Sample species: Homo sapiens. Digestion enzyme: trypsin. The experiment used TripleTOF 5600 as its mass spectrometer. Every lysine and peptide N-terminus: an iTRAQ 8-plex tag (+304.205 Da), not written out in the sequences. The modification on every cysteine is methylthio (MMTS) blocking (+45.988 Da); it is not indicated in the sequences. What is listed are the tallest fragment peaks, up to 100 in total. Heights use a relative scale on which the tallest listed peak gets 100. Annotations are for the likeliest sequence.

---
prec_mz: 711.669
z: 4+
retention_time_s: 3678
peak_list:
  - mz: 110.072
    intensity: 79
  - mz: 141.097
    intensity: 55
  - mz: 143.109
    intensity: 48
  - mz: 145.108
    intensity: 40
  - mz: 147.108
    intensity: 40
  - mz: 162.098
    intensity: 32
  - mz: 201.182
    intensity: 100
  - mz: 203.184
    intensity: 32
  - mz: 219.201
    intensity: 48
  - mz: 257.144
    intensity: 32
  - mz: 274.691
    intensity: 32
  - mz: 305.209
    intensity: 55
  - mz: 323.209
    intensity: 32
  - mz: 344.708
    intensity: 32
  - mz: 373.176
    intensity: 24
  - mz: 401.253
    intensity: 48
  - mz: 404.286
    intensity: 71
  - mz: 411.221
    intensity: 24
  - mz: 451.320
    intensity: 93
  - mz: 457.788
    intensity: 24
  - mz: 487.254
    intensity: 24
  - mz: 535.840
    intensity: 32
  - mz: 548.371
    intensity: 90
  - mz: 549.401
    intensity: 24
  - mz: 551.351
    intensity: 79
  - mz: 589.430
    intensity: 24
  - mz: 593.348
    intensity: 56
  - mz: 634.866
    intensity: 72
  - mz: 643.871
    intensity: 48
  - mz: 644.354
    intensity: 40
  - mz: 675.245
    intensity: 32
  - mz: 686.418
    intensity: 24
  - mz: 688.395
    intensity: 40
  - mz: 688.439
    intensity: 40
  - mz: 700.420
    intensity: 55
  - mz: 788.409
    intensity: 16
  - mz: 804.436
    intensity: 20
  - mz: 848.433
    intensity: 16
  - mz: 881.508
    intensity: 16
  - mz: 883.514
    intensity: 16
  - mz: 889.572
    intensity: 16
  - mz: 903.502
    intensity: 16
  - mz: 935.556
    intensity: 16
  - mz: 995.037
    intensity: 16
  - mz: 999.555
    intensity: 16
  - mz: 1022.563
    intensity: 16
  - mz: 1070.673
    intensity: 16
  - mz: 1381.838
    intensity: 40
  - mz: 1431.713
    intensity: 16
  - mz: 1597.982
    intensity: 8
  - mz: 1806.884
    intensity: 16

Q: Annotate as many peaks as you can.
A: y1 = 451.320; y2 = 548.371; imm H = 110.072; b2 = 551.351; b9-H2O 2+ = 634.866; b1 = 404.286; b8 2+ = 593.348; b10 2+ = 700.420; b9 2+ = 643.871; b4 2+ = 401.253; b3 = 688.395; b10-H2O = 1381.838; y2 2+ = 274.691; b3 2+ = 344.708; b7 2+ = 535.840; b5 2+ = 457.788; b7 = 1070.673; b12 = 1597.982

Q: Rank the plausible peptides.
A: VFHLLGVDTLVVTNAAGGLNPK [99%]

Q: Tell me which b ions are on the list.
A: b1, b2, b3, b4, b5, b7, b8, b9, b10 and b12.